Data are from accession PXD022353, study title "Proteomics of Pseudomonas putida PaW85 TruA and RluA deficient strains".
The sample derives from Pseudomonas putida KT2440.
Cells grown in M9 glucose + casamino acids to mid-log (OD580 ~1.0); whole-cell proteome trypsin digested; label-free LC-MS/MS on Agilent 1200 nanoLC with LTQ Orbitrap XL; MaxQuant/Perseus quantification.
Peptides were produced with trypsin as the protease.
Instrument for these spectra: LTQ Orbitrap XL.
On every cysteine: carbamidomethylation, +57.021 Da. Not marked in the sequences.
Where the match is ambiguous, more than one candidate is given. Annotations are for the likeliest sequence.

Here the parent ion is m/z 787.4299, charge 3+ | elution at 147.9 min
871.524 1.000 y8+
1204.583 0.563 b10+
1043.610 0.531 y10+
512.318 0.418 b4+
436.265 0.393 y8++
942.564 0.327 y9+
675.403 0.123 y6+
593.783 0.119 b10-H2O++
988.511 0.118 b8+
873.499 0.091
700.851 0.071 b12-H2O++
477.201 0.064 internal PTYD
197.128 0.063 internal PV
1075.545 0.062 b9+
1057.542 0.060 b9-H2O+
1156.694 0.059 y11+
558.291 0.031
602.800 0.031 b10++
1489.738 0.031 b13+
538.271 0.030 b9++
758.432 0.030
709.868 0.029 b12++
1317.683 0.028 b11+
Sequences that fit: {"ERILPTYDSELTAPVAESLKK": 0.90}
Molecular formula: C105H174N26O35 | Calculated monoisotopic mass: 2359.2635 Da | Share of listed intensity explained: 96% | Bond coverage: 8 of 20 | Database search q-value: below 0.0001 | Neutral mass: 2359.268 Da | Residues whose order the peaks leave open: E1-L4, P5-D8, P14-V15, A16-K21